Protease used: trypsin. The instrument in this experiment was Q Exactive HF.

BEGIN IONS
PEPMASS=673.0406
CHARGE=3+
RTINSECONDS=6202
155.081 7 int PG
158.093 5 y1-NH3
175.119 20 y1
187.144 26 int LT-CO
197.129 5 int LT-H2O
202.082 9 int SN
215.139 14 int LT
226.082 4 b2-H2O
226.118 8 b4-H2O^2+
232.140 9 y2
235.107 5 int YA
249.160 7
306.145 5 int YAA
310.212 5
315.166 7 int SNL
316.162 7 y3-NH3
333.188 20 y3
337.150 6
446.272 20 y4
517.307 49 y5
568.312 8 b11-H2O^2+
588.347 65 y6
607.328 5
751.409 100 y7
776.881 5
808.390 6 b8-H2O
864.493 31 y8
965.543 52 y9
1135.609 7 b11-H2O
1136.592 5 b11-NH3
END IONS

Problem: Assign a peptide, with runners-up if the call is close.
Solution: ENKPGVSNLLTIYAALTGR
Confidence: 0.99

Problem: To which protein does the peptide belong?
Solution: Tryptophan--tRNA ligase (trpS, A0AAJ5VDB3, Microbacterium maritypicum), residues 238 to 256.

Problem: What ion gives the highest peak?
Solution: The peak at m/z 751.409 belongs to y7, i.e. the last 7 residues (YAALTGR), charge 1+.

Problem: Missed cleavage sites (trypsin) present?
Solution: None present.

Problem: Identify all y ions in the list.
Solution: y1, y2, y3, y4, y5, y6, y7, y8 and y9.